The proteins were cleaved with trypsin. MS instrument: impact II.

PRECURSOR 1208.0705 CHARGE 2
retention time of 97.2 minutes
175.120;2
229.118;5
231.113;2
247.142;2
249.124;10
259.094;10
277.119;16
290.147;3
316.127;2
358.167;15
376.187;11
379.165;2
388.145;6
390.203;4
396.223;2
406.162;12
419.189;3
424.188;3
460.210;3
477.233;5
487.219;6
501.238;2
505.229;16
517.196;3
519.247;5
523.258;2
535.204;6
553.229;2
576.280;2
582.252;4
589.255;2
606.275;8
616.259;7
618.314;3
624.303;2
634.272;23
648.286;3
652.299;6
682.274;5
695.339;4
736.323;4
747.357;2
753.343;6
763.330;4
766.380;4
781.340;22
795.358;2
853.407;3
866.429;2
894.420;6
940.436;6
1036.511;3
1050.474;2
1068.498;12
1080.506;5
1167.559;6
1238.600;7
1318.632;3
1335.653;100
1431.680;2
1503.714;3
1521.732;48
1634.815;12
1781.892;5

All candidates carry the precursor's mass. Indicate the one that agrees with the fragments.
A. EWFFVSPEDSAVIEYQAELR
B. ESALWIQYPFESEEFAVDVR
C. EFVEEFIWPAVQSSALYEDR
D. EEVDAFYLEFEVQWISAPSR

The answer is C.

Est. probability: 99%
Peak labels: y1 175.120 | y2 290.147 | y3 419.189 | y4 582.252 | y5 695.339 | y6 766.380 | y7 853.407 | y8 940.436 | y9 1068.498 | y10 1167.559 | y11 1238.600 | y12 1335.653 | y13 1521.732 | y14 1634.815 | y15 1781.892 | b2 277.119 | b3 376.187 | b4 505.229 | b5 634.272 | b6 781.340 | b7 894.420 | b8 1080.506 | y9-H2O 1050.474 | y12-NH3 1318.632 | y13-H2O 1503.714 | b4-H2O 487.219 | b5-H2O 616.259 | b6-H2O 763.330 | a2 249.124 | a4 477.233 | a5 606.275 | a6 753.343 | a7 866.429 | int. VE 229.118 | int. FV 247.142 | int. EE 259.094 | int. EFI 390.203 | int. PAVQ 396.223 | int. EEF 406.162 | int. EEFI 519.247 | int. EFIW 576.280